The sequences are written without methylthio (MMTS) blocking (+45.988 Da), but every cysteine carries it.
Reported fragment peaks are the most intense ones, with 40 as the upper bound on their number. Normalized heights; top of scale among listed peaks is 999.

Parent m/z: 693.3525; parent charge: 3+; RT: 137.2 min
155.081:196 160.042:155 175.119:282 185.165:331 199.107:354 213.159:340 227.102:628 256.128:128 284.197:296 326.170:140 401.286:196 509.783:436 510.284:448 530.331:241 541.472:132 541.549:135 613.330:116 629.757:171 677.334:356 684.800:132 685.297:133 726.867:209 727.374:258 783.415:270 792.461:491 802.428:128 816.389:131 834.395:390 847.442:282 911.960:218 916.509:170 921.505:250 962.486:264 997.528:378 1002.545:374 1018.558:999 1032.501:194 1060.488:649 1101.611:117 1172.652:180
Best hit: GPTEQLVSPEPEVYEILR with a sodium ion in place of a proton (+21.982 Da) (unlocalised) (fairly confident, 90%)
From protein: Protein phosphatase 1B (PPM1B, O75688) | Position in protein: 214-231 | Species: Homo sapiens | Measured neutral mass: 2077.036 Da
Annotated peaks: b2 at 155.081, y1 at 175.119, int(LV-CO) at 185.165, int(PT) at 199.107, int(LV) at 213.159, int(PE) at 227.102, b3 at 256.128, int(PEV) at 326.170, y3 at 401.286, y8++ at 509.783, y8++ iso1 at 510.284, y4 at 530.331, y11++ at 677.334, y12++ at 726.867, y12++ iso1 at 727.374, y13++ at 783.415, y6 at 792.461, y14++ at 847.442, y15++ at 911.960, y7 at 921.505, y16++ at 962.486, y8 at 1018.558, a10 at 1032.501, b10 at 1060.488

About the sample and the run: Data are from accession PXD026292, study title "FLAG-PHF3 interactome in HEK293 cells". The sample under study is from Homo sapiens. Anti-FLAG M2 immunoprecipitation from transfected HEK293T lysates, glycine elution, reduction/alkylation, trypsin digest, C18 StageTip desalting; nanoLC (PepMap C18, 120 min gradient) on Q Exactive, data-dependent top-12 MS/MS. Conditions of this sample: strain: HEK293T; material: cells (anti-FLAG immunoprecipitate); time: 48 h after transfection; extract: glycine eluate, trypsin digest. Proteins were proteolysed with trypsin. Precursors were fragmented using HCD; instrument: Q Exactive.